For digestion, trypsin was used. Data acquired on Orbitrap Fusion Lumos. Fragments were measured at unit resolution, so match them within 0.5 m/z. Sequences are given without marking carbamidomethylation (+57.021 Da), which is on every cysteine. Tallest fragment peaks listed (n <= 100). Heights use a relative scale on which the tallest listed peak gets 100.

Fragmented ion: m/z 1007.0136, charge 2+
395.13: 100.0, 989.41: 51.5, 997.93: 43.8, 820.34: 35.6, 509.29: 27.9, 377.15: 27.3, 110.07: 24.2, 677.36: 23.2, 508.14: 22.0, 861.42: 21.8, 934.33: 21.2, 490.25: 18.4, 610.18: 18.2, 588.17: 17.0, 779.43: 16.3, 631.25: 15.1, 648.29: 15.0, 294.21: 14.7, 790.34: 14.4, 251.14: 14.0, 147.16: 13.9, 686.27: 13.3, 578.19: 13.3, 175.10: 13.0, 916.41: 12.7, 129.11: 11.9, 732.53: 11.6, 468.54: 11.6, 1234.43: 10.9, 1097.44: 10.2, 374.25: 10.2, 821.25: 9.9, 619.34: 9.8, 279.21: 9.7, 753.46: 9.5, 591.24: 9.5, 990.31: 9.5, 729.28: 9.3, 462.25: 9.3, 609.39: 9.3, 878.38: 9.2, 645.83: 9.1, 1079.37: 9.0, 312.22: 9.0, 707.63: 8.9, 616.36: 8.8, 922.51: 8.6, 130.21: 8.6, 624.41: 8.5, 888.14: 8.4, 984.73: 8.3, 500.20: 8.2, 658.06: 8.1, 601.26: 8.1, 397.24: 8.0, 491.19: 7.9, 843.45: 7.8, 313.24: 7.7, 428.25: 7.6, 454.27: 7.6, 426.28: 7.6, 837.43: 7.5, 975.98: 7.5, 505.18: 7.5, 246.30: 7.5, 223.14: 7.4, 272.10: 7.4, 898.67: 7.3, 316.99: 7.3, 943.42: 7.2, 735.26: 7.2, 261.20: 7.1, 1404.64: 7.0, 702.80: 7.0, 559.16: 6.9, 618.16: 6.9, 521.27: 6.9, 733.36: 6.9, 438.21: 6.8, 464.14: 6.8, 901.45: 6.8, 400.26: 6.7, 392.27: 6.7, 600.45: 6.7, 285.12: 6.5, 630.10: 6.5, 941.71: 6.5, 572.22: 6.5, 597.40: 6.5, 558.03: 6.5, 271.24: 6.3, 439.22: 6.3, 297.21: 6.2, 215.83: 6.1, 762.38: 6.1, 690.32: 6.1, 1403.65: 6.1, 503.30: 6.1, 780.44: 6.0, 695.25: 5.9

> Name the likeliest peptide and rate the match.
#1 EQHITGLHYNPITNTFK [90%]
#2 EQHITGLHYNPITTNFK [5%]

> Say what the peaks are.
110.07  imm(H)
129.11  y1-H2O
147.16  y1
294.21  y2
377.15  b3-H2O or y3-H2O
395.13  y3 or b3
490.25  b4-H2O
508.14  b4
509.29  y4
591.24  b5-H2O
609.39  b5
610.18  y5
645.83  b11 2+
648.29  b6-H2O
753.46  y13 2+
762.38  b7-NH3
779.43  b7
780.44  b7 iso1
820.34  y7
821.25  y7 iso1
878.38  y15 2+
916.41  b8
934.33  y8
997.93  precursor-H2O 2+
1079.37  b9
1097.44  y9
1234.43  y10
1403.65  b12
1404.64  y12